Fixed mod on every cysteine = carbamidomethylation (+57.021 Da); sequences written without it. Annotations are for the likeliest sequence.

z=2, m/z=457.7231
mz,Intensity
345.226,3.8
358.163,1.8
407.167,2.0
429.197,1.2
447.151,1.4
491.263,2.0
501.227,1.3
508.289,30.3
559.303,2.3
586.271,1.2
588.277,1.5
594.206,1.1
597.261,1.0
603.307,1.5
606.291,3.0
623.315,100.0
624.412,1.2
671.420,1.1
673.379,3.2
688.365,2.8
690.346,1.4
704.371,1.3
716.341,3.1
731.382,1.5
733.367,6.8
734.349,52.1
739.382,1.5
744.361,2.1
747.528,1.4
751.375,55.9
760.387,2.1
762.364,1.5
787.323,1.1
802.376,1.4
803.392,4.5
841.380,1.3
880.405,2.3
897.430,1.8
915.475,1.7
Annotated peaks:
345.226	y3 +GLR
508.289	y4 +Y
623.315	y5 +D
751.375	y6 +Q
491.263	y4-NH3
606.291	y5-NH3
733.367	y6-H2O
734.349	y6-NH3
Candidate: YQDYGLR - 0.99
Formula: C41H59N11O13 | Calculated monoisotopic mass: 913.4294 Da | Bond coverage: 4 of 6 | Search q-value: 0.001 | Precursor neutral mass: 913.432 Da | Order not shown by the fragments: G5-R7

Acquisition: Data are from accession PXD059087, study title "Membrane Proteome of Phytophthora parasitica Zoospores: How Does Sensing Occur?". The sample was obtained from Phytophthora nicotianae. Sample conditions: material: zoospore flagella membrane fraction; time: zoospore stage; medium: V8 liquid medium, then 2% water agar for 7 days, zoospores released in water; extract: membrane-enriched (Mem-PER), SDS-PAGE gel band in-gel tryptic digest. Digestion: trypsin. MS used: timsTOF Pro.